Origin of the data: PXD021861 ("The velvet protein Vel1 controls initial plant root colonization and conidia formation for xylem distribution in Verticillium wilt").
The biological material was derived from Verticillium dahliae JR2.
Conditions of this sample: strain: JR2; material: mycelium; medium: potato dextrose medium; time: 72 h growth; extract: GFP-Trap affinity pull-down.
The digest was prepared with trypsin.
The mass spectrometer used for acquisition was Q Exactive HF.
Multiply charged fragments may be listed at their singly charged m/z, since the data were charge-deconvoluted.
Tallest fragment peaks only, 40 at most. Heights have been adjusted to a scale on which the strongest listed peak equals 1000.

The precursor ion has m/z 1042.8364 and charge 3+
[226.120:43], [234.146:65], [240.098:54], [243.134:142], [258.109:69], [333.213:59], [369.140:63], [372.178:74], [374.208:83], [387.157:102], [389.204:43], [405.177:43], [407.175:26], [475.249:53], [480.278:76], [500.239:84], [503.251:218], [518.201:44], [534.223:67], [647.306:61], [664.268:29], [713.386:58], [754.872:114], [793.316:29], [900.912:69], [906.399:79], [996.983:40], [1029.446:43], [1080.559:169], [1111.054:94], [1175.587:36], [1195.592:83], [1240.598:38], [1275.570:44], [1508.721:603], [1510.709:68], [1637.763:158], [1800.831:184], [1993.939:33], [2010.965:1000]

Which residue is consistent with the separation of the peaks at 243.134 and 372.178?
The gap comes to 129.044. The residue that fits is glutamate (E), residue mass 129.043.

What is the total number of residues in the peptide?
28 amino acid residues.

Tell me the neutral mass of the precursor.
Computed: 3125.487 Da. Method: (m/z − 1.00728) × 3.

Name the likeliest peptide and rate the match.
IEEQFMGAPIPIYEPTDDGSKDNVFVSK (confidence 0.99)

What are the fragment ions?
* 226.120 = int. GAP
* 234.146 = y2
* 240.098 = int. EQ-H2O
* 243.134 = b2
* 258.109 = int. EQ
* 333.213 = y3
* 372.178 = b3
* 374.208 = int. PIY
* 405.177 = int. EQF
* 407.175 = int. QFM
* 480.278 = y4
* 500.239 = b4
* 503.251 = int. PIYE
* 534.223 = int. EEQF
* 647.306 = b5
* 713.386 = int. PIPIYE
* 754.872 = y14++
* 900.912 = y16++
* 906.399 = b8
* 996.983 = y18-H2O++
* 1080.559 = y10
* 1111.054 = y20++
* 1195.592 = y11
* 1240.598 = y23++
* 1508.721 = y14
* 1637.763 = y15
* 1800.831 = y16
* 1993.939 = y18-NH3
* 2010.965 = y18

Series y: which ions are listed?
y2, y3, y4, y10, y11, y14, y15, y16, y18, y20 and y23.

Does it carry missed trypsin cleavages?
1 (after K21).

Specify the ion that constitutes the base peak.
Ion y18 is the peak at m/z 2010.965: the last 18 residues (PIYEPTDDGSKDNVFVSK), charge 1+.

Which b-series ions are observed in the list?
b2, b3, b4, b5 and b8.